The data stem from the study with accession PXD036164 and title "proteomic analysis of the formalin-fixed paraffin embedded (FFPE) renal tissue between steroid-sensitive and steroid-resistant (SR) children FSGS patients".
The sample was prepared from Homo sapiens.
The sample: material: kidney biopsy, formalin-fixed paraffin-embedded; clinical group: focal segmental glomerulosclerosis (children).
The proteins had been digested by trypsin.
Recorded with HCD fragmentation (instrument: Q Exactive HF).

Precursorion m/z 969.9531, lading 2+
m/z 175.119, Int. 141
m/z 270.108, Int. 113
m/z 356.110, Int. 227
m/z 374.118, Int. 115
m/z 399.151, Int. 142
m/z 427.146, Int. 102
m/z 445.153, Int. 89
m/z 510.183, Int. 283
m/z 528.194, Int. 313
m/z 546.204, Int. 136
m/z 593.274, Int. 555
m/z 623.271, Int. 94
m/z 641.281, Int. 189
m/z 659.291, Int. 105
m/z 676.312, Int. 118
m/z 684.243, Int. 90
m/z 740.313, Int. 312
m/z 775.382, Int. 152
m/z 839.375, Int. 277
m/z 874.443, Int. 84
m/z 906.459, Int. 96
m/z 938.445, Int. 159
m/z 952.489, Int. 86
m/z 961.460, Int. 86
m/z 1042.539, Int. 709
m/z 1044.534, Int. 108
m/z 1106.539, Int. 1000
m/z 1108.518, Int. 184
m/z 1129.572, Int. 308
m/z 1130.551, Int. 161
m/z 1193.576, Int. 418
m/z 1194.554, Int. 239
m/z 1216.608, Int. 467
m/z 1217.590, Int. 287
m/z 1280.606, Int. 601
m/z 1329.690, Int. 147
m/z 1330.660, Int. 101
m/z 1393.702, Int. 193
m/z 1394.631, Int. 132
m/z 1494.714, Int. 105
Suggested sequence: EEDATLSSPAVVM(ox)PTM(diox)GR (very likely)
PTMs: oxidation on M13 and dioxidation on M16 | Formula: C78H131N21O32S2 | Calculated mass: 1937.8710 Da | Explained intensity: 76% | Bond coverage: 11 of 17 | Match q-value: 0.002 | Protein: Methylmalonate-semialdehyde/malonate-semialdehyde dehydrogenase [acylating], mitochondrial (ALDH6A1, Q02252) | Position in protein: 518-535 | Organism: Homo sapiens | Precursor neutral mass: 1937.892 Da
Marked peaks:
| m/z | ion |
|---|---|
| 175.119 | y1 |
| 356.110 | b3-H2O |
| 374.118 | b3 |
| 427.146 | b4-H2O |
| 445.153 | b4 |
| 528.194 | b5-H2O |
| 546.204 | b5 |
| 593.274 | y5 |
| 641.281 | b6-H2O |
| 659.291 | b6 |
| 676.312 | y6-CH4SO |
| 740.313 | y6 |
| 775.382 | y7-CH4SO |
| 839.375 | y7 |
| 874.443 | y8-CH4SO |
| 938.445 | y8 |
| 1042.539 | y10-CH4SO |
| 1106.539 | y10 |
| 1129.572 | y11-CH4SO |
| 1193.576 | y11 |
| 1216.608 | y12-CH4SO |
| 1280.606 | y12 |
| 1329.690 | y13-CH4SO |
| 1393.702 | y13 |
| 1494.714 | y14 |